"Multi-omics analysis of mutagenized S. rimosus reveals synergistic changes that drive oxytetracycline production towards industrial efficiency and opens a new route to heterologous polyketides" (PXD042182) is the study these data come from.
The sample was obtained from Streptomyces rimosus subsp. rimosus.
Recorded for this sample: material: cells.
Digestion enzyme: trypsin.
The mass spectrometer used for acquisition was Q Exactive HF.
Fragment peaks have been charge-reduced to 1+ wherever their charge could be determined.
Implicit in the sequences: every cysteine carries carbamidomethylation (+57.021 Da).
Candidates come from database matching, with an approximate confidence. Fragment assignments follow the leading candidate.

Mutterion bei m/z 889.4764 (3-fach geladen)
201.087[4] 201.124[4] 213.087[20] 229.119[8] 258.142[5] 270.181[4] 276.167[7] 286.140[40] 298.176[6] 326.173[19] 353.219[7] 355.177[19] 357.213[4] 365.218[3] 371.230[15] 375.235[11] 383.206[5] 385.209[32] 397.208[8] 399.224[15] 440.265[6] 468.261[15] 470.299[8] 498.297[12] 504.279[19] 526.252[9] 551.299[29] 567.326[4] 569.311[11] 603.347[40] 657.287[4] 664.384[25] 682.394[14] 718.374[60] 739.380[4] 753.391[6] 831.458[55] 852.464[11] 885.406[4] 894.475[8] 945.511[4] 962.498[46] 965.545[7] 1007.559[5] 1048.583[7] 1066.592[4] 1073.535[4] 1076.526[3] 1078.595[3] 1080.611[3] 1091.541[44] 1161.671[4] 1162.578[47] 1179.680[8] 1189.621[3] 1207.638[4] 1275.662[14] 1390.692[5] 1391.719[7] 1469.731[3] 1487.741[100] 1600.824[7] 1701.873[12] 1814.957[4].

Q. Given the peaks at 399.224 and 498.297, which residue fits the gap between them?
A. With a residue mass of 99.068, valine (V) matches the gap of 99.073.

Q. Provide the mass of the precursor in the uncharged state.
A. 2665.407 Da, from (m/z − 1.00728) × 3.

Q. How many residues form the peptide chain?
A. 24 residues.

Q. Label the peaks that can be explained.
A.
m/z 1487.741: y13
m/z 718.374: y6
m/z 831.458: y7
m/z 1162.578: y10
m/z 962.498: y8
m/z 1091.541: y9
m/z 603.347: y5
m/z 286.140: b3
m/z 385.209: int(DGLV)
m/z 213.087: int(PD)
m/z 355.177: int(PAW)
m/z 326.173: int(LPD)
m/z 504.279: y4
m/z 399.224: b4
m/z 468.261: int(PAWL)
m/z 371.230: a4
m/z 1275.662: y11
m/z 682.394: int(PAWLTL)
m/z 498.297: b5
m/z 1701.873: y15
m/z 375.235: y3
m/z 852.464: b8
m/z 569.311: int(PAWLT)
m/z 526.252: int(PDIAE)
m/z 397.208: int(PDIA)
m/z 1179.680: b11
m/z 470.299: a5
m/z 229.119: b2
m/z 1600.824: y14
m/z 1048.583: b10-H2O
m/z 965.545: b9
m/z 276.167: y2
m/z 1390.692: y12
m/z 258.142: a3
m/z 270.181: int(GLV)
m/z 201.124: a2
m/z 1073.535: y9-H2O
m/z 201.087: int(AE)
m/z 1814.957: y16
m/z 1066.592: b10
m/z 657.287: int(PDIAEM)
m/z 1161.671: b11-H2O
m/z 1469.731: y13-H2O

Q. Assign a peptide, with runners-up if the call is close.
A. IDGLVPAWLTLPDIAEMIDVEVTR
Estimated confidence: 99%
Other contenders: none

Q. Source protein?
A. DNA-binding protein (SRIMR7_30495, A0ABY3ZDH2), residues 8 to 31.